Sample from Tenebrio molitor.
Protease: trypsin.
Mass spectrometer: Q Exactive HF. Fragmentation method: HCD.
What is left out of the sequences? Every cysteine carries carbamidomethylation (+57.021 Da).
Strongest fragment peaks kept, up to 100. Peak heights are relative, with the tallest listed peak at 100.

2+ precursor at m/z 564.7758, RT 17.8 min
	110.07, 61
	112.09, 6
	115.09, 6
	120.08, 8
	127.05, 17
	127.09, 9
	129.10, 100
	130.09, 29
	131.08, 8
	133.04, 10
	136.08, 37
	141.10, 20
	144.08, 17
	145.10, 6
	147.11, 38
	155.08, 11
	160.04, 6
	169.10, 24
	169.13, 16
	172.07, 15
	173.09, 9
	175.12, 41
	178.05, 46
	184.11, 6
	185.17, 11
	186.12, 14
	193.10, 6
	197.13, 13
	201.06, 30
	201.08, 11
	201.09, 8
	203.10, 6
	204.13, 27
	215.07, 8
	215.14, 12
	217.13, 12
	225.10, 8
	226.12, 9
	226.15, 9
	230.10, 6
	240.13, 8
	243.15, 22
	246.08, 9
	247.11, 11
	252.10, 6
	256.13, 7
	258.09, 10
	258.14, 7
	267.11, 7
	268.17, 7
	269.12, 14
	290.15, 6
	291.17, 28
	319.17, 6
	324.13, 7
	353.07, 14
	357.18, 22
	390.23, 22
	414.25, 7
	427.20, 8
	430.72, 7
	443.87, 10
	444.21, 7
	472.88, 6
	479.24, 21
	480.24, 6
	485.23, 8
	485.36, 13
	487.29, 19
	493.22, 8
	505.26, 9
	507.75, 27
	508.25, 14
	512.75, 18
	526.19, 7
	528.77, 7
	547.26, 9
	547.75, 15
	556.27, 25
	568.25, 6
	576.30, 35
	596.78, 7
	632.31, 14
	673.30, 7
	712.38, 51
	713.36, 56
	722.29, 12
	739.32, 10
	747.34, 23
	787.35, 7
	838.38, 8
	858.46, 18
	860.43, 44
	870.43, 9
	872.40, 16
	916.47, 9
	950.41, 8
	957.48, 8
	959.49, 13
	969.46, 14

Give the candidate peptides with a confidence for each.
NGPFHADVSGK (0.99)

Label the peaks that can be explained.
mz,ion
147.11,y1+
204.13,y2+
291.17,y3+
390.23,y4+
505.26,y5+
576.30,y6+
713.36,y7+
357.18,y7++
860.43,y8+
430.72,y8++
957.48,y9+
479.24,y9++
507.75,y10++
172.07,b2+
269.12,b3+
739.32,b7+
838.38,b8+
129.10,y1-H2O+
130.09,y1-NH3+
186.12,y2-H2O+
252.10,b3-NH3+
722.29,b7-NH3+
144.08,a2+
556.27,p-NH3++
324.13,internal HAD
568.25,internal PFHAD
110.07,immonium H
120.08,immonium F

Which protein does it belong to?
Attacin C-terminal domain-containing protein (GEV33_015175, A0A8J6H4K0), residues 127 to 137 (other genes whose proteins hold it: 3).

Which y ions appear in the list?
y1, y2, y3, y4, y5, y6, y7, y8, y9 and y10.